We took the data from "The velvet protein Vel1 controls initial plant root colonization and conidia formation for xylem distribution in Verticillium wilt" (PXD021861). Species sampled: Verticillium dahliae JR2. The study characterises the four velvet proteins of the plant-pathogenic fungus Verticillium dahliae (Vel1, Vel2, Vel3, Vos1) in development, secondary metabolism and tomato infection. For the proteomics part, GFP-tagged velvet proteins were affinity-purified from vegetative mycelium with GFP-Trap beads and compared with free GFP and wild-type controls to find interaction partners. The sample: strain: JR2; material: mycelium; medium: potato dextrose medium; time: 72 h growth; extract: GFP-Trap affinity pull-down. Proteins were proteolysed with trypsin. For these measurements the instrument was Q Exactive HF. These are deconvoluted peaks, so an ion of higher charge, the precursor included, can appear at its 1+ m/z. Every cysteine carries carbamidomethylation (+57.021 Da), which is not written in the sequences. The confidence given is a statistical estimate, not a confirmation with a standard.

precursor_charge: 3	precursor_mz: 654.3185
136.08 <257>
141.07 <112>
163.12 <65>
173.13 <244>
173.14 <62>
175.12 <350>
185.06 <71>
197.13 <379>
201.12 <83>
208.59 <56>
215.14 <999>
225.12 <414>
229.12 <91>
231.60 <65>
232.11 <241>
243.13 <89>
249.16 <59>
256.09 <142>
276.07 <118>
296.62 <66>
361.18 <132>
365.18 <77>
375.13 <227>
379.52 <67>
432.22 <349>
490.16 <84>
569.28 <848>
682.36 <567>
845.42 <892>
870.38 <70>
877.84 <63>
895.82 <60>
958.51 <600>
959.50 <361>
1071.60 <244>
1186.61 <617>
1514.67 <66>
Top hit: ELGTDCVDILYLHAADR
Probability correct: 99%
Mods: only the fixed ones | Elemental formula: C84H133N23O29S | Calculated monoisotopic mass: 1959.9360 Da | Error: -1.2 ppm | Bond coverage: 10 of 16 | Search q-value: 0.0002 | Order not shown by the fragments: E1-L2, G3-V7, A15-D16
Interpreted peaks: 215.14 (a2) | 845.42 (y7) | 569.28 (y5) | 1186.61 (y10) | 958.51 (y8) | 682.36 (y6) | 225.12 (b2-H2O) | 175.12 (y1) | 432.22 (y4) | 136.08 (immonium Y) | 1071.60 (y9) | 375.13 (internal-DCV) | 361.18 (y3) | 276.07 (internal-DC) | 229.12 (internal-DI) | 243.13 (b2) | 201.12 (internal-DI-CO)